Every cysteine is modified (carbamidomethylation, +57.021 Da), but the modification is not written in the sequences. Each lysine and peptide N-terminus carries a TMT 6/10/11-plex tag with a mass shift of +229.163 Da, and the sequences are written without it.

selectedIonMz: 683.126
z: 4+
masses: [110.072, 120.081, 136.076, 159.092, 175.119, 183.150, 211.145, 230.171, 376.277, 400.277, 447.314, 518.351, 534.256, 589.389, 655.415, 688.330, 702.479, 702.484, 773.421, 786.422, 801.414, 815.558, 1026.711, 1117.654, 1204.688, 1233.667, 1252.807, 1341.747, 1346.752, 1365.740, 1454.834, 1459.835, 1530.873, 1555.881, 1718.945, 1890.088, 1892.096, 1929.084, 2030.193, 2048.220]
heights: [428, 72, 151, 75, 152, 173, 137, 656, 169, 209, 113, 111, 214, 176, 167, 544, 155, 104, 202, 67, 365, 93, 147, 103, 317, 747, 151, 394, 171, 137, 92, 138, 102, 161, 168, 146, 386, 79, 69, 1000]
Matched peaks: 175.12 = y1, 702.48 = y4, 1117.65 = y8, 1204.69 = y9, 1341.75 = y10, 1454.83 = y11, 1555.88 = y12, 1718.95 = y13, 1929.08 = y15, 534.26 = b3, 688.33 = b5, 801.41 = b6, 773.42 = a6, 110.07 = immonium H, 136.08 = immonium Y, 230.17 = whole tag
ID: CSGPGLPLYTLHSSVNDKGLR 99%
PTMs: only the fixed ones
Molecular formula: C114[13C]8H199N31[15N]2O35S
Calculated mass: 2728.4736 Da
Share of listed intensity explained: 46%
Backbone bonds with an ion: 11 of 20
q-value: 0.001
Species: Homo sapiens
Neutral mass: 2728.475 Da
Order taken from the database: C1-G3, P4-G5, P7-L8, S14-D17, K18-L20

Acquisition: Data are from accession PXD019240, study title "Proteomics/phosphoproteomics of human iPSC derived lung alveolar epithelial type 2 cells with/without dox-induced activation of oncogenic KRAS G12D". Sample source (organism): Homo sapiens. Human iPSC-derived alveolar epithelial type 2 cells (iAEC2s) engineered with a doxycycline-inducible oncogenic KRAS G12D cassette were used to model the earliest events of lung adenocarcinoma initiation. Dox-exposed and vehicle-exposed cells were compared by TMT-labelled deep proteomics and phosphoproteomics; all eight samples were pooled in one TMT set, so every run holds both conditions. Recorded for this sample: strain: iPSC line with NKX2-1 GFP and SFTPC tdTomato reporters; material: iPSC-derived alveolar epithelial type 2 cells; genotype: doxycycline-inducible KRAS G12D in AAVS1; extract: whole proteome; tmt mix: doxycycline vs vehicle. Peptides were produced with trypsin as the protease. Instrument: Q Exactive HF-X. Fragments with a clear isotope pattern were recalculated as singly charged ions.